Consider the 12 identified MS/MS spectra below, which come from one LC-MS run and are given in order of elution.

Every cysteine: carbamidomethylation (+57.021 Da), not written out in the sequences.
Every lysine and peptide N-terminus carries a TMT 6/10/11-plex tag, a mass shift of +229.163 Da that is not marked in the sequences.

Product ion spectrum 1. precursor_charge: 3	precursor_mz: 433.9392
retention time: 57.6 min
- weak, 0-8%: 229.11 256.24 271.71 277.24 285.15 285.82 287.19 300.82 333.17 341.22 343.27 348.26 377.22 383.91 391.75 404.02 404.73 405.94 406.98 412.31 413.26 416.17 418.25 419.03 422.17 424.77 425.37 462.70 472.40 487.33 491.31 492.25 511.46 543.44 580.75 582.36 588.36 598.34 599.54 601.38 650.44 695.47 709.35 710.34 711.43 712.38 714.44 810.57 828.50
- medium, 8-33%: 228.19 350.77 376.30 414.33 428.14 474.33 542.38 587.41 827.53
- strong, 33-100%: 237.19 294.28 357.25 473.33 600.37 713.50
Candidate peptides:
#1 GAEIINPK, confident, 99%
Bonds covered: 5 of 7
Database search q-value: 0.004
Measured neutral mass: 1298.796 Da
Stretches of unproven order: G1-E3
Fragment ions: 376.30 [y1], 473.33 [y2], 237.19 [y2^2+], 587.41 [y3], 294.28 [y3^2+], 350.77 [y4^2+], 487.33 [b3], 600.37 [b4], 300.82 [b4^2+], 713.50 [b5], 357.25 [b5^2+], 827.53 [b6], 414.33 [b6^2+], 582.36 [b4-H2O], 695.47 [b5-H2O], 428.14 [parent-H2O^3+], 377.22 [y1 isotope], 474.33 [y2 isotope], 588.36 [y3 isotope], 601.38 [b4 isotope], 714.44 [b5 isotope], 828.50 [b6 isotope]

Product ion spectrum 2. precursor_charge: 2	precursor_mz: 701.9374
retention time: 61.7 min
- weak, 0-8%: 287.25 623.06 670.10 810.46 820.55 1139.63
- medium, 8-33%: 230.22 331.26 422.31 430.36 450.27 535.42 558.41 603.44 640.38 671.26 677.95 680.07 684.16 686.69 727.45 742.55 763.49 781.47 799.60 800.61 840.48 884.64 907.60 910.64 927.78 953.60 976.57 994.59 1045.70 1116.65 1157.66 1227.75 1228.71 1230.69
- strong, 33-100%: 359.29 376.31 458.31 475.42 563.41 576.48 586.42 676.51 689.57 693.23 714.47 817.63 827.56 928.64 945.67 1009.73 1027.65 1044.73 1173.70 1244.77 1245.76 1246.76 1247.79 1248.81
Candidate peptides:
#1 EVQQLTVK, confident, 99%
Bonds covered: 7 of 7
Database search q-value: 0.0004
Measured neutral mass: 1401.860 Da
Stretches of unproven order: none
Fragment ions: 376.31 [y1], 475.42 [y2], 576.48 [y3], 689.57 [y4], 817.63 [y5], 945.67 [y6], 1044.73 [y7], 359.29 [b1], 458.31 [b2], 586.42 [b3], 714.47 [b4], 827.56 [b5], 928.64 [b6], 1027.65 [b7], 810.46 [b5-NH3], 910.64 [b6-H2O], 331.26 [a1], 430.36 [a2], 558.41 [a3 or y3-H2O], 799.60 [y5-H2O or a5], 693.23 [parent-H2O^2+], 1045.70 [y7 isotope]

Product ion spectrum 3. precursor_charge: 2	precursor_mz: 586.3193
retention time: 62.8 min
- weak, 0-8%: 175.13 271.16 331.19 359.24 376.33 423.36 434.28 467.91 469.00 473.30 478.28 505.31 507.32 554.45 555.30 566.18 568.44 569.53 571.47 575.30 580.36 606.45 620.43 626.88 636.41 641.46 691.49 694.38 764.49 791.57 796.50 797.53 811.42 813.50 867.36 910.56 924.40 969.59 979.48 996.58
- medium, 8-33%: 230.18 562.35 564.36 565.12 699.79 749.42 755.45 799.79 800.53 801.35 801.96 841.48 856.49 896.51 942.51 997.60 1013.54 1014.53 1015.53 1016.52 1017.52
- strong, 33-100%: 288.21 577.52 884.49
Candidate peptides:
#1 ENYLFTR, fairly confident, 95%
Bonds covered: 6 of 6
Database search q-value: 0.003
Measured neutral mass: 1170.624 Da
Stretches of unproven order: none
Fragment ions: 175.13 [y1], 423.36 [y3], 813.50 [y6], 359.24 [b1], 473.30 [b2], 636.41 [b3], 749.42 [b4], 896.51 [b5], 997.60 [b6], 796.50 [y6-NH3], 979.48 [b6-H2O], 331.19 [a1], 969.59 [a6], 577.52 [parent-H2O^2+]

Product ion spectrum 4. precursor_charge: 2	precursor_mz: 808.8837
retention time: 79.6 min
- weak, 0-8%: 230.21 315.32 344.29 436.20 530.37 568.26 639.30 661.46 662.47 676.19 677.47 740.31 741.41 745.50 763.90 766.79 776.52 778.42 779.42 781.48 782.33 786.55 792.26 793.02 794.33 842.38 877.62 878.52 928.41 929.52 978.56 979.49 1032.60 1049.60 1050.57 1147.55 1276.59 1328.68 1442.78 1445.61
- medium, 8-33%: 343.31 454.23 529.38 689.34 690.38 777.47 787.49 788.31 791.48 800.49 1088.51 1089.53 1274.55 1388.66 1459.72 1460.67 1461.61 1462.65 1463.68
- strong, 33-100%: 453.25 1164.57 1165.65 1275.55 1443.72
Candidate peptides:
#1 LWCSTTADYDR, confident, 99%
Bonds covered: 9 of 10
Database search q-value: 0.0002
Measured neutral mass: 1615.753 Da
Stretches of unproven order: Y9-D10
Fragment ions: 453.25 [y3], 568.26 [y4], 639.30 [y5], 740.31 [y6], 928.41 [y8], 1088.51 [y9], 1274.55 [y10], 343.31 [b1], 529.38 [b2], 689.34 [b3], 776.52 [b4], 877.62 [b5], 978.56 [b6], 1049.60 [b7], 1164.57 [b8], 1442.78 [b10], 436.20 [y3-NH3], 1147.55 [b8-NH3], 315.32 [a1], 661.46 [a3]

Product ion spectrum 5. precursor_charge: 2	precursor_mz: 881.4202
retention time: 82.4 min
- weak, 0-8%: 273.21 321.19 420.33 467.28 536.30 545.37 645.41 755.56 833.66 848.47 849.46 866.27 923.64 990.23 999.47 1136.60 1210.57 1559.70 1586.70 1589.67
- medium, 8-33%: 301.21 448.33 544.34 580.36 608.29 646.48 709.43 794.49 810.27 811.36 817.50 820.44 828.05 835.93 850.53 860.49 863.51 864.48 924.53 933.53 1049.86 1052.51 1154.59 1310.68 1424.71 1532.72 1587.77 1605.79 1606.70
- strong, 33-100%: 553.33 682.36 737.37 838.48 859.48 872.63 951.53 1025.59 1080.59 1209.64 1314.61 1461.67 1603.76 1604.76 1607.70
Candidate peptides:
#1 AFCETLEETNYR, confident, 99%
Bonds covered: 11 of 11
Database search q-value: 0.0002
Measured neutral mass: 1760.826 Da
Stretches of unproven order: none
Fragment ions: 553.33 [y4], 682.36 [y5], 811.36 [y6], 924.53 [y7], 1025.59 [y8], 1154.59 [y9], 1314.61 [y10], 1461.67 [y11], 301.21 [b1], 448.33 [b2], 608.29 [b3], 737.37 [b4], 838.48 [b5], 951.53 [b6], 1080.59 [b7], 1209.64 [b8], 1310.68 [b9], 1424.71 [b10], 1587.77 [b11], 321.19 [y2-NH3], 536.30 [y4-NH3], 1136.60 [y9-H2O], 820.44 [b5-H2O], 933.53 [b6-H2O], 273.21 [a1], 420.33 [a2], 580.36 [a3], 709.43 [a4], 923.64 [a6], 1559.70 [a11], 872.63 [parent-H2O^2+], 1210.57 [b8 isotope]

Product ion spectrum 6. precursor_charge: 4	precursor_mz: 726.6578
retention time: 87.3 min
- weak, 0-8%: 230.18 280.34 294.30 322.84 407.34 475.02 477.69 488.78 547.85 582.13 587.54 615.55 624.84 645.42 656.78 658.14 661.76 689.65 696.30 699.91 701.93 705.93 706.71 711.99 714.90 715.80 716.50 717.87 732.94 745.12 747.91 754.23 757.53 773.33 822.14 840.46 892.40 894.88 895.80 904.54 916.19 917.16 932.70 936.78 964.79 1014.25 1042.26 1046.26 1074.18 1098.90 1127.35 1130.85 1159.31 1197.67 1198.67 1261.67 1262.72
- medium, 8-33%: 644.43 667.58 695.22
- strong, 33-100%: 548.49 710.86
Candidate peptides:
#1 KPEYPKPDTQQM[Oxidation]IPFQPR, confident, 99%
Bonds covered: 8 of 17
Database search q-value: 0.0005
Measured neutral mass: 2902.602 Da
Stretches of unproven order: P2-E3, K6-D8, T9-Q10, Q11-M12, P14-R18
Fragment ions: 644.43 [y5], 757.53 [y6], 1261.67 [y10], 916.19 [y13^2+], 964.79 [y14^2+], 1046.26 [y15^2+], 1159.31 [y17^2+], 587.54 [b1], 294.30 [b1^2+], 407.34 [b3^2+], 488.78 [b4^2+], 822.14 [b8^2+], 548.49 [b8^3+], 936.78 [b10^2+], 667.58 [b2-NH3 or b11^3+], 710.86 [b12-H2O^3+ or b12-NH3^3+], 645.42 [y5 isotope], 1262.72 [y10 isotope]

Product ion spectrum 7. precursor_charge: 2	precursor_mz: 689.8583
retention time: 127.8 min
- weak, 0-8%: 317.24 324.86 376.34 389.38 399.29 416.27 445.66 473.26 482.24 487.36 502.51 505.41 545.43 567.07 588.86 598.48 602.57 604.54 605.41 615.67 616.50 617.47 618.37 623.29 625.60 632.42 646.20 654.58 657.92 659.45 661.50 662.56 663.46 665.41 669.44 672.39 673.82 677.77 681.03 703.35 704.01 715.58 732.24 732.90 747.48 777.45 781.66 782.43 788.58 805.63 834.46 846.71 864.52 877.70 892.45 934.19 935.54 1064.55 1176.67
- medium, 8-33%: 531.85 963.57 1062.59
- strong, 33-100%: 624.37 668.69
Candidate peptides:
#1 SGIEMSEVNAL, fairly confident, 90%
Bonds covered: 5 of 10
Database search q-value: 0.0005
Measured neutral mass: 1377.702 Da
Stretches of unproven order: S1-I3, E4-M5, V8-N9, A10-L11
Fragment ions: 416.27 [y4], 632.42 [y6], 487.36 [b3], 747.48 [b5], 834.46 [b6], 963.57 [b7], 1176.67 [b9], 399.29 [y4-NH3], 935.54 [a7], 1062.59 [y10 or b8], 681.03 [parent-H2O^2+]

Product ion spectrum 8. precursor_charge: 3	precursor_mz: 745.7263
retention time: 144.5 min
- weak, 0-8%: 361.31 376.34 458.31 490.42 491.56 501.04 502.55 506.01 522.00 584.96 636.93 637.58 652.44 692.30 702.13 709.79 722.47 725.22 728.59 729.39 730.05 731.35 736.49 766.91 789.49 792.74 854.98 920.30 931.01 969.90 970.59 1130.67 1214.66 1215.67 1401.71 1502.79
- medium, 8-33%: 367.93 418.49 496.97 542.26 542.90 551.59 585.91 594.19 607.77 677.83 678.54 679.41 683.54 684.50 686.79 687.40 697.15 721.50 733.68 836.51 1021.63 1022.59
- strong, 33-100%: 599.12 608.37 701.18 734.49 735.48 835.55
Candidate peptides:
#1 LDGHTSCTLWTPFNK, confident, 99%
Bonds covered: 10 of 14
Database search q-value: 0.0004
Measured neutral mass: 2234.157 Da
Stretches of unproven order: L1-D2, G3-H4, T5-C7
Fragment ions: 376.34 [y1], 490.42 [y2], 637.58 [y3], 734.49 [y4], 367.93 [y4^2+], 835.55 [y5], 418.49 [y5^2+], 1021.63 [y6], 792.74 [y11^2+], 458.31 [b2], 652.44 [b4], 501.04 [b7^2+], 551.59 [b8^2+], 1214.66 [b9], 607.77 [b9^2+], 701.18 [b10^2+], 542.26 [b8-H2O^2+], 599.12 [b9-H2O^2+], 735.48 [y4 isotope], 1215.67 [b9 isotope]

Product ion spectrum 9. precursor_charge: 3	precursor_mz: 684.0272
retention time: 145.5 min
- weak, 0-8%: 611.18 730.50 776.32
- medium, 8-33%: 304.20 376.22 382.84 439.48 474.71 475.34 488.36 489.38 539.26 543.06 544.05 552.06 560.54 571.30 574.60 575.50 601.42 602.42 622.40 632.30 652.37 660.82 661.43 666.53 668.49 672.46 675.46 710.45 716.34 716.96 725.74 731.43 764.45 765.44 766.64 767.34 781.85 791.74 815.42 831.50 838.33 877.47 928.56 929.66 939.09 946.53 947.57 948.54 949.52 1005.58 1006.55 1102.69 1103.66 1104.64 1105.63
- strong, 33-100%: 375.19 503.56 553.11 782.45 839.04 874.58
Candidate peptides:
#1 YQNELAGVDTELLAER, confident, 99%
Bonds covered: 11 of 15
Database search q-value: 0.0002
Measured neutral mass: 2049.060 Da
Stretches of unproven order: Y1-E4, E15-R16
Fragment ions: 304.20 [y2], 375.19 [y3], 488.36 [y4], 601.42 [y5], 730.50 [y6], 831.50 [y7], 946.53 [y8], 1102.69 [y10], 552.06 [y10^2+], 764.45 [b4], 877.47 [b5], 1005.58 [b7], 503.56 [b7^2+], 553.11 [b8^2+], 660.82 [b10^2+], 781.85 [b12^2+], 602.42 [y5 isotope], 1006.55 [b7 isotope]

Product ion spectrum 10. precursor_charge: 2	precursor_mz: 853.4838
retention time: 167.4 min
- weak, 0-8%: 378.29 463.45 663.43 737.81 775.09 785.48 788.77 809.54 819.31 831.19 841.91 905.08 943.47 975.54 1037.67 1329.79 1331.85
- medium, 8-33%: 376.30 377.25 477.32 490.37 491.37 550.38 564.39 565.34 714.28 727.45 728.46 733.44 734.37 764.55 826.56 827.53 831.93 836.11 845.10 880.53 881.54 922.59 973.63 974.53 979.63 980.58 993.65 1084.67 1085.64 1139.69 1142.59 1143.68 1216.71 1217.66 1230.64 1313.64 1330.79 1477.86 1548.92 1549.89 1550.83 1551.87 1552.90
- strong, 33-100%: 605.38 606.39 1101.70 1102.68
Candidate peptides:
#1 FIDQFVYSTK, confident, 99%
Bonds covered: 9 of 9
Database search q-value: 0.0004
Measured neutral mass: 1704.953 Da
Stretches of unproven order: none
Fragment ions: 376.30 [y1], 477.32 [y2], 564.39 [y3], 727.45 [y4], 826.56 [y5], 973.63 [y6], 1101.70 [y7], 1216.71 [y8], 1329.79 [y9], 377.25 [b1], 490.37 [b2], 605.38 [b3], 733.44 [b4], 880.53 [b5], 979.63 [b6], 1142.59 [b7], 1330.79 [b9], 809.54 [y5-NH3], 1084.67 [y7-NH3], 1313.64 [b9-NH3], 378.29 [b1 isotope], 565.34 [y3 isotope], 606.39 [b3 isotope], 734.37 [b4 isotope], 881.54 [b5 isotope], 1331.85 [b9 isotope]

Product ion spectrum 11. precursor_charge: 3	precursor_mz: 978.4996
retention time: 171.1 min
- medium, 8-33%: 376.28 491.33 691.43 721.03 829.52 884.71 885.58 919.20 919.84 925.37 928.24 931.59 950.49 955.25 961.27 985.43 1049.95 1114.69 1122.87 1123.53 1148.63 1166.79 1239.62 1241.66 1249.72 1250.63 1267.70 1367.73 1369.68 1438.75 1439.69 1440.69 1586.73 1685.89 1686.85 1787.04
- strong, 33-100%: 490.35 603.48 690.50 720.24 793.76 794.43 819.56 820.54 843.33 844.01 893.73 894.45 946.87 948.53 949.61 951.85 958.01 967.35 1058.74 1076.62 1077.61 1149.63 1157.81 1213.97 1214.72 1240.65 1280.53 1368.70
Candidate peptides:
#1 TSTSNVEQYQAM[Oxidation]VTSLEESLNK, confident, 99%
Bonds covered: 12 of 21
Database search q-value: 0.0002
Measured neutral mass: 2932.477 Da
Stretches of unproven order: T1-Q8, S15-E17
Fragment ions: 376.28 [y1], 490.35 [y2], 603.48 [y3], 690.50 [y4], 819.56 [y5], 1148.63 [y8], 1249.72 [y9], 1076.62 [b8], 1239.62 [b9], 1367.73 [b10], 1438.75 [b11], 720.24 [b11^2+], 793.76 [b12^2+], 843.33 [b13^2+], 893.73 [b14^2+], 1122.87 [b18^2+], 884.71 [b14-H2O^2+], 928.24 [b15-H2O^2+], 948.53 [y6 or b7], 691.43 [y4 isotope], 1077.61 [b8 isotope]

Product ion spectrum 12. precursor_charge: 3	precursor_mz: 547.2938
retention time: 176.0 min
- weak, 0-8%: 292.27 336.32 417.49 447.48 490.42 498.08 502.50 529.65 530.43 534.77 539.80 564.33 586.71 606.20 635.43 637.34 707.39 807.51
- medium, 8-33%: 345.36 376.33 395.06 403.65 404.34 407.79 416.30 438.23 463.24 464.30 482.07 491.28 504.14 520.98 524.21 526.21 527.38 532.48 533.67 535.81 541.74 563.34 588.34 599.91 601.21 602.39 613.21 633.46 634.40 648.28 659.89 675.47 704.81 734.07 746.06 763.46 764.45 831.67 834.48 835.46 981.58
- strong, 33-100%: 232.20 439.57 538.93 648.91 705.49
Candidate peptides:
#1 FGVSSVAEAM[Oxidation]ALGR, fairly confident, 90%
Bonds covered: 8 of 13
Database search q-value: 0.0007
Measured neutral mass: 1638.860 Da
Stretches of unproven order: F1-S5, G13-R14
Fragment ions: 232.20 [y2], 345.36 [y3], 416.30 [y4], 563.34 [y5], 634.40 [y6], 763.46 [y7], 834.48 [y8], 707.39 [b5], 439.57 [b7^2+], 504.14 [b8^2+], 538.93 [b9^2+], 613.21 [b10^2+], 648.28 [b11^2+], 704.81 [b12^2+], 602.39 [b4-H2O]

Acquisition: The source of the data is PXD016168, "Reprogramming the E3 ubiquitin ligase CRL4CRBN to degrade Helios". Material from Homo sapiens was analysed. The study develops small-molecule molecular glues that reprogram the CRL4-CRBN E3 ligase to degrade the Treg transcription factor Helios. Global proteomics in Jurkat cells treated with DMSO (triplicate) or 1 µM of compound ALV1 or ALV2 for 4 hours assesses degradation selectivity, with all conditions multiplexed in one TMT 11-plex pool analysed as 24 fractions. Sample conditions: run type: fraction series; strain: Jurkat; material: cells; health: T-cell acute lymphoblastic leukemia cell line; time: 4 hours; tmt channels: vehicle (DMSO) x3, ALV1 1 µM, ALV2 1 µM; fraction: 24. The sample was digested using trypsin. The fragmentation method was CID, and the measurements were made on Orbitrap Fusion Lumos. Fragment masses are of low resolution, good to about 0.5 m/z.